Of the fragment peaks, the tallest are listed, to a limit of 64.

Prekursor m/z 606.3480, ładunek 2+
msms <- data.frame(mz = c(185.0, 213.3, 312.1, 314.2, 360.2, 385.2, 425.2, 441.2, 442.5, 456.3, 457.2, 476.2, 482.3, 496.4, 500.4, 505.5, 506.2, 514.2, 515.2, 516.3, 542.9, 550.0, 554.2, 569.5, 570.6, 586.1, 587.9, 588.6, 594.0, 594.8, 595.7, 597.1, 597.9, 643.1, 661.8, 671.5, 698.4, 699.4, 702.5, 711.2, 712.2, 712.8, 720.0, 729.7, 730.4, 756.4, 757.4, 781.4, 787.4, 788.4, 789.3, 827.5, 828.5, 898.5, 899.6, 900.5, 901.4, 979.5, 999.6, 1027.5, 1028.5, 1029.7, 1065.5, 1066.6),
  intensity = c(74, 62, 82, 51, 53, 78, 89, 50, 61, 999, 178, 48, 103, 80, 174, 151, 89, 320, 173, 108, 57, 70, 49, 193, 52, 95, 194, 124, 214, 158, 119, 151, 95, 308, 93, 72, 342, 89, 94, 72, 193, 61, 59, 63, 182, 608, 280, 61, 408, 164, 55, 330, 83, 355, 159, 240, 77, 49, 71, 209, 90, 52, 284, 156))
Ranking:
  ALEAEEIPLVK 99%
Calculated mass: 1210.6809 Da | Precursor error: +0.4 ppm | Matched intensity: 54% | Protein: NADH:flavin oxidoreductase/NADH oxidase N-terminal domain-containing protein (KP509_34G043100, A0A8T2QKV0) | Position in protein: 147-157
Assigned peaks:
* 456.3 = y4
* 756.4 = b7
* 898.5 = y8
* 698.4 = y6
* 827.5 = y7
* 514.2 = b5
* 643.1 = b6
* 1065.5 = b10
* 757.4 = b7 M+1
* 1027.5 = y9
* 569.5 = y5
* 457.2 = y4 M+1
* 899.6 = y8 M+1
* 1066.6 = b10 M+1
* 597.1 = prec-H2O++
* 1028.5 = y9 M+1
* 699.4 = y6 M+1
* 828.5 = y7 M+1
* 385.2 = b4
* 185.0 = b2
* 570.6 = y5 M+1
* 314.2 = b3

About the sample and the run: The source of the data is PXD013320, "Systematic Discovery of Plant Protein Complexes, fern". The specimen is from Ceratopteris richardii. Sample conditions: run type: fraction series; material: frond extract; extract: native extract, size exclusion chromatography. The enzyme used for digestion was trypsin. Acquired on Orbitrap Fusion. Expect fragment mass errors of up to 0.5 m/z.